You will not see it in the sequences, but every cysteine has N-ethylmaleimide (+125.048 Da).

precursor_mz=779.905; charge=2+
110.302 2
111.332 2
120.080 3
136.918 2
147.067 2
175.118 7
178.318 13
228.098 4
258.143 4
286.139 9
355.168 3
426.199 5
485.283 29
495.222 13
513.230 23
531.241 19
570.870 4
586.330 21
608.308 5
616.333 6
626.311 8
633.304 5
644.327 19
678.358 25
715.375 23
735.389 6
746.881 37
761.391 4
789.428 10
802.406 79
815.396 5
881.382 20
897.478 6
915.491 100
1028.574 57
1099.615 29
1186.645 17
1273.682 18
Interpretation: DGLSSAILSETPNVR
Match confidence: 99%
Runners-up: none
Modified residues: none
Formula: C65H111N19O25
Theoretical neutral mass: 1557.7999 Da
Explained intensity: 73%
Cleavages seen: 10 of 14
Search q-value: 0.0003
Identified fragments:
175.118	y1
485.283	y4
586.330	y5
715.375	y6
802.406	y7
915.491	y8
1028.574	y9
1099.615	y10
1186.645	y11
1273.682	y12
286.139	b3
531.241	b6
644.327	b7
897.478	y8-H2O
513.230	b6-H2O
626.311	b7-H2O
258.143	a3
616.333	a7

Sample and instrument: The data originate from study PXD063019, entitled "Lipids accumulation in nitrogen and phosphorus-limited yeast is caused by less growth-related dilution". Organisms in this study: Yarrowia lipolytica and Rhodotorula toruloides. Experimental condition: strain: IFO0880; material: cells; method: label-free data-dependent acquisition, Orbitrap Fusion Lumos. Protease used: trypsin. Precursor fragmentation: HCD.